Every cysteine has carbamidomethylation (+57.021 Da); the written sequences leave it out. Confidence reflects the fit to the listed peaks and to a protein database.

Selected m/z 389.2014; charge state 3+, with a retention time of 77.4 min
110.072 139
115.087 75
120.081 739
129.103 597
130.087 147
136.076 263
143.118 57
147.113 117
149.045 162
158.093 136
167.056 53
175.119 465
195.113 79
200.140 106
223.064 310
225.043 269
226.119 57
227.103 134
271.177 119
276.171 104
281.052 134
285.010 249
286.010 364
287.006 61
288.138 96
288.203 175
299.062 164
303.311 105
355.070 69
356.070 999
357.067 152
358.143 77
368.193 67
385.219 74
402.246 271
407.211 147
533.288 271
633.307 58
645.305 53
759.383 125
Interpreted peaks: 120.08 -> Imm-F | 158.09 -> y(1)-NH3 | 175.12 -> y(1) | 271.18 -> y(2)-NH3 | 276.17 -> b(2) | 288.20 -> y(2) | 358.14 -> int MPE | 385.22 -> y(3)-NH3 | 402.25 -> y(3) | 407.21 -> b(3) | 533.29 -> y(4) | 633.31 -> b(5) | 645.31 -> y(5)-NH3 | 759.38 -> y(6)
Matches: {"FKMPEMNIR": "98%"}
Modified residues: none
Chemical formula: C51H84N14O13S2
Share of listed intensity explained: 36%
Cleavages seen: 6 of 8
Taxon: Mus musculus
Neutral mass: 1164.582 Da
Stretches of unproven order: F1-K2, P4-E5

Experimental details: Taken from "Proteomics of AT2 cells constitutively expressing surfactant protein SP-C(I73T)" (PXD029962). Source organism: Mus musculus. Proteomic comparison of isolated lung alveolar type 2 cells from postnatal day 21 mice. Mice carry the surfactant protein C I73T knock-in mutation, with or without AT2-specific Emc3 deletion, and are compared with controls. The aim is to see how Emc3 loss changes the proteome altered by the mutation. Conditions of this sample: strain: C57BL/6J; material: isolated lung alveolar type 2 cells; genotype: Sftpc I73T knock-in (I73T/CreERT). Digest: trypsin. Note that the data were acquired on Q Exactive HF with HCD fragmentation.